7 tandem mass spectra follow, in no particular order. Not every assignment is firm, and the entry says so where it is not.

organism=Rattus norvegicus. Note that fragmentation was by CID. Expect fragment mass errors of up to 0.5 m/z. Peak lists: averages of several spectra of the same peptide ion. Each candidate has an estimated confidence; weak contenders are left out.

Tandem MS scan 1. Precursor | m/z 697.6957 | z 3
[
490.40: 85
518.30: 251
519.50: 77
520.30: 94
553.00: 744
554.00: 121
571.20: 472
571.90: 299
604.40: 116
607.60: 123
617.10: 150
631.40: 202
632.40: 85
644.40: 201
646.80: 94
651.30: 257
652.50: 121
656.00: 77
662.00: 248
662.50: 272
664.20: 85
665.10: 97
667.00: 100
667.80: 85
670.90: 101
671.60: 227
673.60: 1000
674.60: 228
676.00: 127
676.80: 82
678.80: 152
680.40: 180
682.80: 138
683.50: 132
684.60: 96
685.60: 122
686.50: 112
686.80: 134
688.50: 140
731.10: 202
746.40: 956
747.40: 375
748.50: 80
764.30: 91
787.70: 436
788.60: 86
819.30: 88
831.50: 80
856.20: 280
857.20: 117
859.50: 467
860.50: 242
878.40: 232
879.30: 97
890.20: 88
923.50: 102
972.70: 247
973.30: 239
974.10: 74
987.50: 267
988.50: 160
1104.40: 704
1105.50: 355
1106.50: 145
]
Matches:
1) Q[Gln->pyro-Glu]GIVHLDLKPENIMC[Carbamidomethyl]VNK, 0.99
Share of listed intensity explained: 61%
Residues whose order the peaks leave open: Q1-V4, P10-E11, C15-K18
Peaks accounted for:
[
490.40: 85 = ?
518.30: 251 = b(5)
519.50: 77 = ?
520.30: 94 = y(4)
553.00: 744 = y(9)++
554.00: 121 = ?
571.20: 472 = y(14)+++
571.90: 299 = ?
604.40: 116 = ?
607.60: 123 = b(11)++
617.10: 150 = y(10)++
631.40: 202 = b(6)
632.40: 85 = b(6) isotope
644.40: 201 = ?
646.80: 94 = ?
651.30: 257 = y(5)
652.50: 121 = ?
656.00: 77 = ?
662.00: 248 = ?
662.50: 272 = ?
664.20: 85 = ?
665.10: 97 = ?
667.00: 100 = ?
667.80: 85 = ?
670.90: 101 = ?
671.60: 227 = ?
673.60: 1000 = y(11)++
674.60: 228 = ?
676.00: 127 = ?
676.80: 82 = ?
678.80: 152 = ?
680.40: 180 = ?
682.80: 138 = ?
683.50: 132 = ?
684.60: 96 = ?
685.60: 122 = ?
686.50: 112 = ?
686.80: 134 = ?
688.50: 140 = ?
731.10: 202 = y(12)++
746.40: 956 = b(7)
747.40: 375 = b(7) isotope
748.50: 80 = ?
764.30: 91 = y(6)
787.70: 436 = y(13)++
788.60: 86 = ?
819.30: 88 = ?
831.50: 80 = a(8)
856.20: 280 = y(14)++
857.20: 117 = ?
859.50: 467 = b(8)
860.50: 242 = b(8) isotope
878.40: 232 = y(7)
879.30: 97 = y(7) isotope
890.20: 88 = ?
923.50: 102 = ?
972.70: 247 = ?
973.30: 239 = ?
974.10: 74 = ?
987.50: 267 = b(9)
988.50: 160 = b(9) isotope
1104.40: 704 = y(9)
1105.50: 355 = y(9) isotope
1106.50: 145 = ?
]

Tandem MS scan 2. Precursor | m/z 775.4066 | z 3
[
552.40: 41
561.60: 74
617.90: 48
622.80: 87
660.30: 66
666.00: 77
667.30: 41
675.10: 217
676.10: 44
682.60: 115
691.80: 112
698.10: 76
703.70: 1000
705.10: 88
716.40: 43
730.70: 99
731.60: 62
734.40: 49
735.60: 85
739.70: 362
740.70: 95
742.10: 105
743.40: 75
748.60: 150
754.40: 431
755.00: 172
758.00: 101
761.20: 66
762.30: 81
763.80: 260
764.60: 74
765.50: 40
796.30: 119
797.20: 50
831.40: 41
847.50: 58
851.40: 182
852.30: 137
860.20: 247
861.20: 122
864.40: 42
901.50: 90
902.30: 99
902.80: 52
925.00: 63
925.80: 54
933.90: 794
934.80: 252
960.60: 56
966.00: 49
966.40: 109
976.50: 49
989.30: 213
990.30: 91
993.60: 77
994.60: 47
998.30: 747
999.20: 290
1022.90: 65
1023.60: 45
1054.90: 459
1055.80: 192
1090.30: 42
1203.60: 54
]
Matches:
1) TDLEM[Oxidation]QIENLKEELAYLKK, 0.99
Share of listed intensity explained: 48%
Residues whose order the peaks leave open: L14-K19
Peaks accounted for:
[
552.40: 41 = ?
561.60: 74 = y(9)++
617.90: 48 = y(10)++
622.80: 87 = ?
660.30: 66 = ?
666.00: 77 = ?
667.30: 41 = ?
675.10: 217 = y(11)++
676.10: 44 = ?
682.60: 115 = ?
691.80: 112 = ?
698.10: 76 = ?
703.70: 1000 = y(17)+++
705.10: 88 = ?
716.40: 43 = ?
730.70: 99 = ?
731.60: 62 = ?
734.40: 49 = b(6)
735.60: 85 = y(6)
739.70: 362 = y(12)++
740.70: 95 = ?
742.10: 105 = y(18)+++
743.40: 75 = ?
748.60: 150 = ?
754.40: 431 = ?
755.00: 172 = ?
758.00: 101 = ?
761.20: 66 = ?
762.30: 81 = ?
763.80: 260 = ?
764.60: 74 = ?
765.50: 40 = ?
796.30: 119 = y(13)++
797.20: 50 = ?
831.40: 41 = ?
847.50: 58 = ?
851.40: 182 = ?
852.30: 137 = ?
860.20: 247 = y(14)++
861.20: 122 = ?
864.40: 42 = y(7)
901.50: 90 = ?
902.30: 99 = ?
902.80: 52 = ?
925.00: 63 = ?
925.80: 54 = ?
933.90: 794 = y(15)++
934.80: 252 = ?
960.60: 56 = ?
966.00: 49 = ?
966.40: 109 = ?
976.50: 49 = ?
989.30: 213 = ?
990.30: 91 = ?
993.60: 77 = y(8)
994.60: 47 = y(8) isotope
998.30: 747 = y(16)++
999.20: 290 = ?
1022.90: 65 = ?
1023.60: 45 = ?
1054.90: 459 = y(17)++
1055.80: 192 = ?
1090.30: 42 = ?
1203.60: 54 = b(10)
]

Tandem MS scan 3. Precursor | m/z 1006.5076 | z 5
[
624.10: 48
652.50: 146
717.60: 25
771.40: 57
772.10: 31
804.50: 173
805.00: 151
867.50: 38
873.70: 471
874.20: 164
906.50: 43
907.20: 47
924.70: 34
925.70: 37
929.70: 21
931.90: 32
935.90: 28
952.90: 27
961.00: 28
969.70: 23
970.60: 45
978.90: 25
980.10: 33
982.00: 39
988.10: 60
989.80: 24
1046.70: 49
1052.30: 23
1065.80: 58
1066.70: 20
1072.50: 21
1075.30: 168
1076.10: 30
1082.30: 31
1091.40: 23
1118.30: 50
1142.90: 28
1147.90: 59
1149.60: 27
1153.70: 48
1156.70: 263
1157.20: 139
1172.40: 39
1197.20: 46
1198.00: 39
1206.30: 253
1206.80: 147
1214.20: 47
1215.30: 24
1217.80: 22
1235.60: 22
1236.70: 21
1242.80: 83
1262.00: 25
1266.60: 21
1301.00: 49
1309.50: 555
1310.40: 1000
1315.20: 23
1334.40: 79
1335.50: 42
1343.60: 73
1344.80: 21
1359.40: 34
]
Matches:
1) TPAGLQVLNDYLADKSYIEGYVPSQADVAVFEAISGPPPADLC[Carbamidomethyl]HALR, 0.90
Share of listed intensity explained: 34%
Residues whose order the peaks leave open: T1-G20, P23-S24, Q25-S35, G36-P37, P38-R47
Peaks accounted for:
[
624.10: 48 = ?
652.50: 146 = y(12)++
717.60: 25 = ?
771.40: 57 = ?
772.10: 31 = ?
804.50: 173 = ?
805.00: 151 = ?
867.50: 38 = ?
873.70: 471 = y(25)+++
874.20: 164 = ?
906.50: 43 = ?
907.20: 47 = ?
924.70: 34 = ?
925.70: 37 = ?
929.70: 21 = ?
931.90: 32 = ?
935.90: 28 = ?
952.90: 27 = ?
961.00: 28 = ?
969.70: 23 = ?
970.60: 45 = ?
978.90: 25 = ?
980.10: 33 = ?
982.00: 39 = ?
988.10: 60 = ?
989.80: 24 = ?
1046.70: 49 = ?
1052.30: 23 = ?
1065.80: 58 = ?
1066.70: 20 = ?
1072.50: 21 = ?
1075.30: 168 = b(20)++
1076.10: 30 = ?
1082.30: 31 = ?
1091.40: 23 = ?
1118.30: 50 = ?
1142.90: 28 = ?
1147.90: 59 = ?
1149.60: 27 = y(10)
1153.70: 48 = ?
1156.70: 263 = b(21)++
1157.20: 139 = ?
1172.40: 39 = ?
1197.20: 46 = ?
1198.00: 39 = ?
1206.30: 253 = b(22)++
1206.80: 147 = ?
1214.20: 47 = ?
1215.30: 24 = ?
1217.80: 22 = y(23)++
1235.60: 22 = ?
1236.70: 21 = ?
1242.80: 83 = ?
1262.00: 25 = ?
1266.60: 21 = ?
1301.00: 49 = ?
1309.50: 555 = y(25)++
1310.40: 1000 = ?
1315.20: 23 = ?
1334.40: 79 = ?
1335.50: 42 = ?
1343.60: 73 = ?
1344.80: 21 = ?
1359.40: 34 = ?
]

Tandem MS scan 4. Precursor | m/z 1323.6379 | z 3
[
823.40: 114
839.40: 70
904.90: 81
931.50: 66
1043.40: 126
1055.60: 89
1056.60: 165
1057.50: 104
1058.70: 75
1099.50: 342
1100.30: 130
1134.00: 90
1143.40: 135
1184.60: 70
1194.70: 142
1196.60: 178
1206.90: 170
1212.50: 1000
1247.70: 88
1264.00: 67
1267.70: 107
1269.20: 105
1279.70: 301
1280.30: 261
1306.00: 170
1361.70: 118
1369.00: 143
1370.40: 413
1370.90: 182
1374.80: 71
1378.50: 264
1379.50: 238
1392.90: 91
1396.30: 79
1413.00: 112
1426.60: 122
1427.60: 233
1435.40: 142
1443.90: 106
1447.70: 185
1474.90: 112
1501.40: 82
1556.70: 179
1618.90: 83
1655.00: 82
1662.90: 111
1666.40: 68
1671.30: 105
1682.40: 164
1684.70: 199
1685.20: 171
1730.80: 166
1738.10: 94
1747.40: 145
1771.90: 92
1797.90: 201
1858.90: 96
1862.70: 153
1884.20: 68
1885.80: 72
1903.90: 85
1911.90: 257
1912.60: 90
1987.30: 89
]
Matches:
1) WVQTLSDQVQEELQSSQVTQELTVLMEDTM[Oxidation]TEVK, 0.60
2) WVQTLSDQVQEELQSSQVTQELTVLM[Oxidation]EDTMTEVK, 0.30
Peaks accounted for under the best match:
[
823.40: 114 = ?
839.40: 70 = y(7)
904.90: 81 = ?
931.50: 66 = ?
1043.40: 126 = b(18)++
1055.60: 89 = ?
1056.60: 165 = ?
1057.50: 104 = ?
1058.70: 75 = ?
1099.50: 342 = y(9) or y(19)++
1100.30: 130 = ?
1134.00: 90 = ?
1143.40: 135 = y(20)++
1184.60: 70 = ?
1194.70: 142 = ?
1196.60: 178 = ?
1206.90: 170 = y(21)++
1212.50: 1000 = y(10)
1247.70: 88 = ?
1264.00: 67 = y(22)++
1267.70: 107 = ?
1269.20: 105 = ?
1279.70: 301 = ?
1280.30: 261 = ?
1306.00: 170 = ?
1361.70: 118 = ?
1369.00: 143 = ?
1370.40: 413 = b(24)-H2O++
1370.90: 182 = ?
1374.80: 71 = ?
1378.50: 264 = ?
1379.50: 238 = ?
1392.90: 91 = y(24)++
1396.30: 79 = ?
1413.00: 112 = ?
1426.60: 122 = b(12)-NH3 or b(25)-H2O++
1427.60: 233 = ?
1435.40: 142 = ?
1443.90: 106 = ?
1447.70: 185 = ?
1474.90: 112 = ?
1501.40: 82 = b(26)++
1556.70: 179 = b(13)
1618.90: 83 = y(28)-H2O++
1655.00: 82 = y(14)
1662.90: 111 = ?
1666.40: 68 = ?
1671.30: 105 = y(29)++
1682.40: 164 = ?
1684.70: 199 = b(14)
1685.20: 171 = ?
1730.80: 166 = ?
1738.10: 94 = ?
1747.40: 145 = b(30)++
1771.90: 92 = b(15)
1797.90: 201 = b(31)++
1858.90: 96 = b(16)
1862.70: 153 = b(32)++
1884.20: 68 = ?
1885.80: 72 = ?
1903.90: 85 = ?
1911.90: 257 = b(33)++
1912.60: 90 = ?
1987.30: 89 = ?
]

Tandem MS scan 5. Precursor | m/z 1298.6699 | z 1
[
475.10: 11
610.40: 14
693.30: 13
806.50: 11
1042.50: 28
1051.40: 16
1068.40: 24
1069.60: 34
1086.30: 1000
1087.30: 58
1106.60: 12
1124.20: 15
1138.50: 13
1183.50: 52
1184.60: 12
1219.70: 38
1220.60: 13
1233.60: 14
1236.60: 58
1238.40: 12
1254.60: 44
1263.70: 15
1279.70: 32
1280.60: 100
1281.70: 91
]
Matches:
1) PDGQVITIGNER, 0.90
Share of listed intensity explained: 67%
Residues whose order the peaks leave open: P1-D2, G3-R12
Peaks accounted for:
[
475.10: 11 = ?
610.40: 14 = ?
693.30: 13 = ?
806.50: 11 = ?
1042.50: 28 = ?
1051.40: 16 = ?
1068.40: 24 = ?
1069.60: 34 = ?
1086.30: 1000 = y(10)
1087.30: 58 = y(10) isotope
1106.60: 12 = ?
1124.20: 15 = ?
1138.50: 13 = ?
1183.50: 52 = ?
1184.60: 12 = ?
1219.70: 38 = ?
1220.60: 13 = ?
1233.60: 14 = ?
1236.60: 58 = ?
1238.40: 12 = ?
1254.60: 44 = ?
1263.70: 15 = ?
1279.70: 32 = ?
1280.60: 100 = parent-H2O
1281.70: 91 = ?
]

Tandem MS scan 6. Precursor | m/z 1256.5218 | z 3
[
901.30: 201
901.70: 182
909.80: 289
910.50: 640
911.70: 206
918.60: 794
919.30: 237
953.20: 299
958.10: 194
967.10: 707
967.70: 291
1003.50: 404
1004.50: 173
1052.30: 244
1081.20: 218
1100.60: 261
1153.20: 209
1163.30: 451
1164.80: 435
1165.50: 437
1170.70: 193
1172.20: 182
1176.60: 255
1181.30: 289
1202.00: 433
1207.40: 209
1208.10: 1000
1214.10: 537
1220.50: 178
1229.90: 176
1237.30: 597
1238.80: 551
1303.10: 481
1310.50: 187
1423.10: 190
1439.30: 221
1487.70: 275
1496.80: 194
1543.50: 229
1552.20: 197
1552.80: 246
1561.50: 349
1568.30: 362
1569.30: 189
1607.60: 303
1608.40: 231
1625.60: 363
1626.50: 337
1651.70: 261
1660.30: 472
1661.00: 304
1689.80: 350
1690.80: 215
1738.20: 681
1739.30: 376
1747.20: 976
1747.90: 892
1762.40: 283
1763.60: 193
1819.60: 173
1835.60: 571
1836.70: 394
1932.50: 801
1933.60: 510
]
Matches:
1) Q[Gln->pyro-Glu]EAHSEEEEEEEEGHGLPMSLEDEEEEEKDKK, 0.99
Share of listed intensity explained: 55%
Residues whose order the peaks leave open: Q1-E2, A3-H4, S5-E6, G14-H15, P18-M19, S20-D23
Peaks accounted for:
[
901.30: 201 = b(16)-H2O++
901.70: 182 = ?
909.80: 289 = ?
910.50: 640 = b(16)++
911.70: 206 = ?
918.60: 794 = ?
919.30: 237 = ?
953.20: 299 = ?
958.10: 194 = ?
967.10: 707 = b(17)++
967.70: 291 = ?
1003.50: 404 = y(17)++
1004.50: 173 = ?
1052.30: 244 = b(9)
1081.20: 218 = b(19)++
1100.60: 261 = y(19)++
1153.20: 209 = a(10)
1163.30: 451 = y(9)
1164.80: 435 = y(20)++
1165.50: 437 = ?
1170.70: 193 = ?
1172.20: 182 = ?
1176.60: 255 = y(30)+++
1181.30: 289 = b(10) or b(21)++
1202.00: 433 = ?
1207.40: 209 = ?
1208.10: 1000 = ?
1214.10: 537 = ?
1220.50: 178 = y(21)-H2O++
1229.90: 176 = y(21)++
1237.30: 597 = ?
1238.80: 551 = ?
1303.10: 481 = b(23)++
1310.50: 187 = ?
1423.10: 190 = y(24)++ or b(25)-H2O++
1439.30: 221 = b(12)
1487.70: 275 = y(25)++ or b(26)-H2O++
1496.80: 194 = b(26)++
1543.50: 229 = ?
1552.20: 197 = y(26)++
1552.80: 246 = ?
1561.50: 349 = b(27)++
1568.30: 362 = b(13)
1569.30: 189 = b(13) isotope
1607.60: 303 = y(13)
1608.40: 231 = y(13) isotope
1625.60: 363 = b(28)++
1626.50: 337 = ?
1651.70: 261 = ?
1660.30: 472 = y(28)++
1661.00: 304 = ?
1689.80: 350 = b(29)++
1690.80: 215 = ?
1738.20: 681 = ?
1739.30: 376 = ?
1747.20: 976 = b(30)++
1747.90: 892 = ?
1762.40: 283 = b(15)
1763.60: 193 = b(15) isotope
1819.60: 173 = b(16) or y(31)-H2O++
1835.60: 571 = y(15)
1836.70: 394 = y(15) isotope
1932.50: 801 = b(17)
1933.60: 510 = b(17) isotope
]

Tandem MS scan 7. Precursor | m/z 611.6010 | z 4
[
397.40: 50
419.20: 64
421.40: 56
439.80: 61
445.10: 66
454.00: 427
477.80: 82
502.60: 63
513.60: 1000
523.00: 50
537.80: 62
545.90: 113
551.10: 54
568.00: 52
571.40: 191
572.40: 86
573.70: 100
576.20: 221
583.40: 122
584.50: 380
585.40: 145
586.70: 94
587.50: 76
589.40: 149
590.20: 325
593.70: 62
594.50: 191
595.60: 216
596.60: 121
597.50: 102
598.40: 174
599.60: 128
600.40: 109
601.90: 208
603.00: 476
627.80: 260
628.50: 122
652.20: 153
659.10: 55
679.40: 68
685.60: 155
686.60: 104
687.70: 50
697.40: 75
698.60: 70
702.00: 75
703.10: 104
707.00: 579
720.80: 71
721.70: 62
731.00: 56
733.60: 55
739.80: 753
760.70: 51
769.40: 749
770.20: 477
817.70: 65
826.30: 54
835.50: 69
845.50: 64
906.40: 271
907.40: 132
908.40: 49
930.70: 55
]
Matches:
1) VKLEGHELPADLPPHLIPPSKR, 0.99
Share of listed intensity explained: 46%
Residues whose order the peaks leave open: V1-L8, P9-D11, P13-L16, P18-R22
Peaks accounted for:
[
397.40: 50 = ?
419.20: 64 = ?
421.40: 56 = ?
439.80: 61 = ?
445.10: 66 = ?
454.00: 427 = b(8)++
477.80: 82 = ?
502.60: 63 = ?
513.60: 1000 = y(14)+++
523.00: 50 = ?
537.80: 62 = ?
545.90: 113 = ?
551.10: 54 = ?
568.00: 52 = ?
571.40: 191 = y(10)++
572.40: 86 = ?
573.70: 100 = ?
576.20: 221 = ?
583.40: 122 = ?
584.50: 380 = y(5)
585.40: 145 = y(5) isotope
586.70: 94 = ?
587.50: 76 = ?
589.40: 149 = ?
590.20: 325 = ?
593.70: 62 = ?
594.50: 191 = ?
595.60: 216 = b(11)++
596.60: 121 = ?
597.50: 102 = ?
598.40: 174 = ?
599.60: 128 = ?
600.40: 109 = ?
601.90: 208 = ?
603.00: 476 = ?
627.80: 260 = y(11)++
628.50: 122 = ?
652.20: 153 = b(12)++
659.10: 55 = ?
679.40: 68 = ?
685.60: 155 = y(12)++ or b(19)+++
686.60: 104 = ?
687.70: 50 = ?
697.40: 75 = y(6)
698.60: 70 = ?
702.00: 75 = ?
703.10: 104 = ?
707.00: 579 = ?
720.80: 71 = ?
721.70: 62 = ?
731.00: 56 = ?
733.60: 55 = ?
739.80: 753 = y(20)+++ or b(14)-H2O++
760.70: 51 = ?
769.40: 749 = y(14)++
770.20: 477 = ?
817.70: 65 = ?
826.30: 54 = ?
835.50: 69 = ?
845.50: 64 = ?
906.40: 271 = b(8)
907.40: 132 = b(8) isotope
908.40: 49 = ?
930.70: 55 = ?
]